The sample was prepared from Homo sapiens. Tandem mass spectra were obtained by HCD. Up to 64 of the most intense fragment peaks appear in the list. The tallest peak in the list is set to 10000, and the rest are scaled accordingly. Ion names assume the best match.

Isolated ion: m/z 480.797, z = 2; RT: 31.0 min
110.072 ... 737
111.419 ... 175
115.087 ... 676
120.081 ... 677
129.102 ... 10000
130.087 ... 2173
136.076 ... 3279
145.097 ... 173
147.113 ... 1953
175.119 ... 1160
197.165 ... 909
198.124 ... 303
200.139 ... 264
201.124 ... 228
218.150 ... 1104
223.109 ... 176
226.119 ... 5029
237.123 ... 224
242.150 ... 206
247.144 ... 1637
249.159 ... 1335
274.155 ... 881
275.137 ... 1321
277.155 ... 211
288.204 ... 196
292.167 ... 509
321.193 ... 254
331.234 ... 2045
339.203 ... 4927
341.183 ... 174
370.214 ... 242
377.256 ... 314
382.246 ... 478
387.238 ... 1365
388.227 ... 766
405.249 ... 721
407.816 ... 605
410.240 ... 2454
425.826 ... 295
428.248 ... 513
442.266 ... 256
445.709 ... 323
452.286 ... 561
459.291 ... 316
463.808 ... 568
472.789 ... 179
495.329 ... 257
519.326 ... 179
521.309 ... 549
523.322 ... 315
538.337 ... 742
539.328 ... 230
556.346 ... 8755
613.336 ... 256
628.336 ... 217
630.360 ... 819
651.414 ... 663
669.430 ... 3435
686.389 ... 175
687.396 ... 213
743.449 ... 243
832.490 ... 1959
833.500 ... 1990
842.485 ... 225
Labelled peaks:
m/z 147.113: y(1)
m/z 218.150: y(2)
m/z 331.234: y(3)
m/z 459.291: y(4)
m/z 556.346: y(5)
m/z 669.430: y(6)
m/z 832.490: y(7)
m/z 292.167: b(2)
m/z 405.249: b(3)
m/z 630.360: b(5)
m/z 743.449: b(6)
m/z 129.102: y(1)-H2O
m/z 130.087: y(1)-NH3
m/z 200.139: y(2)-H2O
m/z 201.124: y(2)-NH3
m/z 442.266: y(4)-NH3
m/z 539.328: y(5)-NH3
m/z 274.155: b(2)-H2O
m/z 275.137: b(2)-NH3
m/z 387.238: b(3)-H2O
m/z 388.227: b(3)-NH3
m/z 613.336: b(5)-NH3
m/z 377.256: a(3)
m/z 198.124: int. PQ-CO
m/z 226.119: int. PQ
m/z 242.150: int. QL
m/z 249.159: int. YL-CO
m/z 277.155: int. YL
m/z 339.203: int. LPQ
m/z 410.240: int. PQLA
m/z 452.286: int. LPQL
m/z 136.076: immonium Y
m/z 833.500: y(7) 13C
Peptide call: KYLPQLAK
Assignment confidence: confident, 99%
Chemical formula: C46H77N11O11
Intensity explained: 81%
Bond coverage: 7 of 7
Source protein: Glutaryl-CoA dehydrogenase, mitochondrial (GCDH, Q92947)
Residues: 163-170
Neutral mass: 959.579 Da
Order taken from the database: none